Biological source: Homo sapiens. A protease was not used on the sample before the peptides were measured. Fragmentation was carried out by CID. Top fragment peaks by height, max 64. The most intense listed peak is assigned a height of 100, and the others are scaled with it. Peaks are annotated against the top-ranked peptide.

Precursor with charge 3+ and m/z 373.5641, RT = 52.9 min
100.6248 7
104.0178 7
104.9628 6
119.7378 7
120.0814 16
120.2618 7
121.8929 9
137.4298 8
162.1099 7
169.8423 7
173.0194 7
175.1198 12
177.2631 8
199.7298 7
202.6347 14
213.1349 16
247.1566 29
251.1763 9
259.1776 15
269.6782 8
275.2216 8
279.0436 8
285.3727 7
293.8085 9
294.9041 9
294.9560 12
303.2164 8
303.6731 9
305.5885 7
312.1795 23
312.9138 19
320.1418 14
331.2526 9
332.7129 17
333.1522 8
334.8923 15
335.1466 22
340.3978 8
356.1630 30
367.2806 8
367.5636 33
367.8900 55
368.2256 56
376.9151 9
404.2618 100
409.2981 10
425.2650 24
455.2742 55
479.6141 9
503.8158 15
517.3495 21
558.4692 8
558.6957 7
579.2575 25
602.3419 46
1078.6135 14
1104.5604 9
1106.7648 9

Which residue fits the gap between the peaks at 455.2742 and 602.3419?
The separation is 147.0677, consistent with phenylalanine (F) at residue mass 147.0684.

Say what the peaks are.
F immonium (120.08), y1 (175.12), y3²⁺ (202.63), y4²⁺ (259.18), y2 (303.22), y5²⁺ (332.71), precursor-H2O³⁺ (367.56), precursor-NH3³⁺ (367.89), precursor-NH3³⁺ M+1 (368.23), y3 (404.26), b4 (455.27), y4 (517.35), b5 (602.34)

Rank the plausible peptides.
* RLGQFLTKR | 99%

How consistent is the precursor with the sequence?
Theoretical m/z = 373.5646, thus error = -1.4 ppm.

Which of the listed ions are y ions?
y1, y2, y3, y4 and y5.